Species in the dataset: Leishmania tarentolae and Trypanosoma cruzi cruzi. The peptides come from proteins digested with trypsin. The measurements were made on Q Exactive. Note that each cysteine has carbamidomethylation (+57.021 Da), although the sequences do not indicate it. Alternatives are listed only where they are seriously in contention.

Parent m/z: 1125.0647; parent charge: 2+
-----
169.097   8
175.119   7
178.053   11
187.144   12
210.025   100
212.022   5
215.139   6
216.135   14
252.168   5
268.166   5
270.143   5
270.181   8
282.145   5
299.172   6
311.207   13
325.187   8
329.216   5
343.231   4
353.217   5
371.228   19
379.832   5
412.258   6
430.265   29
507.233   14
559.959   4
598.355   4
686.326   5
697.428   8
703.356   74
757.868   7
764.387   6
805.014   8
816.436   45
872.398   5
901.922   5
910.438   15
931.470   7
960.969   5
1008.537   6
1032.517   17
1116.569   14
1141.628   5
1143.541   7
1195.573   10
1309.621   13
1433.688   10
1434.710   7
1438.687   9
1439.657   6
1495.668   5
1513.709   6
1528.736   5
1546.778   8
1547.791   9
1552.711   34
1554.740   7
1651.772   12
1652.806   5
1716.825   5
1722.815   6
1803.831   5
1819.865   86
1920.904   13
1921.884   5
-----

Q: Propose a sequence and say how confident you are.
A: SKLTPAVNENYTDIPVSNMR (prob. 99%)

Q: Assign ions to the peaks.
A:
int(PA)	169.10
y1	175.12
int(LT-CO)	187.14
int(LT)	215.14
b2	216.14
int(PAV)	268.17
int(TPA)	270.14
b3-H2O	311.21
b3	329.22
b4-H2O	412.26
b4	430.27
y4	507.23
b6	598.36
y6-NH3	686.33
b7	697.43
y6	703.36
y7	816.44
y16-NH3++	901.92
y16++	910.44
y8	931.47
y17++	960.97
y9	1032.52
p-NH3++	1116.57
y10	1195.57
y11	1309.62
b13	1433.69
b14	1546.78
b14 iso1	1547.79
y13	1552.71
y14	1651.77
y15	1722.82
y16	1819.87
y17	1920.90

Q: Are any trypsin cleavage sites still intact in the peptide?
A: 1, after K2.

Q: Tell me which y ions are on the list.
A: y1, y4, y6, y7, y8, y9, y10, y11, y13, y14, y15, y16 and y17.

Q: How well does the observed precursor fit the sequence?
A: Calculated m/z: 1125.0652; error: -0.4 ppm.

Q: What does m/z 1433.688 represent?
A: The signal at m/z 1433.688 is annotated b13: the first 13 residues (SKLTPAVNENYTD), charge 1+.